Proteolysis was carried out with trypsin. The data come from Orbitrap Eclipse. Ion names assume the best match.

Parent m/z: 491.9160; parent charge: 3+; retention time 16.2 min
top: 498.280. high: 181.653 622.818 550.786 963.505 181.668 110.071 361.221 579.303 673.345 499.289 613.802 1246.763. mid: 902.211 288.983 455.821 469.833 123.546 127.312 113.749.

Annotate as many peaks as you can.
361.22 (y3 +SVR), 498.28 (y4 +H), 963.51 (y8), 550.79 (y9++ +H), 579.30 (y10++ +G), 622.82 (y11++ +S), 673.35 (y12++ +T), 613.80 (y11-H2O++), 110.07 (H immonium)

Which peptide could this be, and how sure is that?
GATSGHTQHVHSVR (99%)

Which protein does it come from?
Phosphoribosyl-AMP cyclohydrolase (hisI, P9WMM7), residues 65 to 78.